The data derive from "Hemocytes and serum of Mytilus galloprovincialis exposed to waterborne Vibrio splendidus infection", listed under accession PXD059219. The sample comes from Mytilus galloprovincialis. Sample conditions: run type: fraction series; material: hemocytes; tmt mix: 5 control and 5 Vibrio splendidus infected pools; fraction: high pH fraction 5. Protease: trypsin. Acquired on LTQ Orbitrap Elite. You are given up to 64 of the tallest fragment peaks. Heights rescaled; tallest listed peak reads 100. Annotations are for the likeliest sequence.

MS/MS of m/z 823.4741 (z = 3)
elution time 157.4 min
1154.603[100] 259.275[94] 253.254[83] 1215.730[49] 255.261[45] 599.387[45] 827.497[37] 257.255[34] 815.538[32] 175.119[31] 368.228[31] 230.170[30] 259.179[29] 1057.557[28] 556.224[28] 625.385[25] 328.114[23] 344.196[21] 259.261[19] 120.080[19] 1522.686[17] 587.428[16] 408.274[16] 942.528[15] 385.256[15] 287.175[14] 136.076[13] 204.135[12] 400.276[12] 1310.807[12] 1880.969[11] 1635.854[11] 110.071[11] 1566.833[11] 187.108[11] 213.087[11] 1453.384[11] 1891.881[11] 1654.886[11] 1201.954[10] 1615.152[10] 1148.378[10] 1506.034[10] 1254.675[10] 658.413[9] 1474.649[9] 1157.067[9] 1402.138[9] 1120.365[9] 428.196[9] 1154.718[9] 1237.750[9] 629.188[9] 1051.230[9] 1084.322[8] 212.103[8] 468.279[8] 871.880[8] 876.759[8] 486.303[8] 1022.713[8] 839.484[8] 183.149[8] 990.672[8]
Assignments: 175.119 [y1], 230.170 [tag ion], 328.114 [internal PDD], 368.228 [y3-NH3], 385.256 [y3], 408.274 [b3²⁺], 486.303 [y4], 556.224 [internal PDDLD], 587.428 [b1], 599.387 [y5], 815.538 [b3], 827.497 [y7], 942.528 [y8], 1057.557 [y9], 1154.603 [y10], 1215.730 [b7], 1635.854 [y15-H2O]
Interpretation: (tmt)-K(tmt)LDVSVDVPDDLDLTPLR - very strong
Modified residues: a TMT 6/10/11-plex tag on the N-terminus and a TMT 6/10/11-plex tag on K1; Molecular formula: C104[13C]8H188N24[15N]2O35; Precursor error: +2.6 ppm; Intensity explained: 41%; Cleavages seen: 11 of 17; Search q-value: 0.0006; Stretches of unproven order: L2-D3, V4-D7, L12-D13, P16-L17